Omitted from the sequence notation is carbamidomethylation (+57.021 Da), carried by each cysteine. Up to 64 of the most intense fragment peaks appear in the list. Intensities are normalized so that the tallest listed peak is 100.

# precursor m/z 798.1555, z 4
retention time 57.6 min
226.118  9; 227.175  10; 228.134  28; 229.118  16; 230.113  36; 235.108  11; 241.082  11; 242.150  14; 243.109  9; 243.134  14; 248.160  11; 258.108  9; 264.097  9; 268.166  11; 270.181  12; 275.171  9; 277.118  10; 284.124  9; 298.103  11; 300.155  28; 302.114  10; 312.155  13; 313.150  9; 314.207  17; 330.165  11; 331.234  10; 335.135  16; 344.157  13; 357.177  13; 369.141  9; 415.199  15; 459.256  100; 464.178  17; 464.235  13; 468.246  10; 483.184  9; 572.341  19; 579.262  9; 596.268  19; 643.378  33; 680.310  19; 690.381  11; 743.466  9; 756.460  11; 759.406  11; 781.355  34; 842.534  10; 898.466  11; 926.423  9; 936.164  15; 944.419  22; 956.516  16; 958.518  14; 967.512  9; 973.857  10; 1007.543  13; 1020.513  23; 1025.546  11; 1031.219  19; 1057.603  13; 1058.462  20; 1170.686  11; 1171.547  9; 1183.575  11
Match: EEGANIQIVWPDKGTIFWM[+15.9949]DSLAIPSGAK
Match confidence: 0.60
Observed mass: 3188.593 Da
Fragment assignments:
275.171	y3
459.256	y5
572.341	y6
643.378	y7
756.460	y8
958.518	y10
241.082	b2-18
298.103	b3-18
369.141	b4-18
483.184	b5-18
596.268	b6-18
243.109	GAN internal
258.108	EGA internal
313.150	PSGA internal

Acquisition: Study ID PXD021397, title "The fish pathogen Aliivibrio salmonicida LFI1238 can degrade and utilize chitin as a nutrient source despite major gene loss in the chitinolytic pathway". Species of origin: Aliivibrio salmonicida LFI1238. Sample details: strain: LFI1238; medium: minimal medium with 1% beta-chitin as sole carbon source; time: mid-exponential phase. Proteolysis: trypsin. MS/MS on Q Exactive, fragmentation by HCD.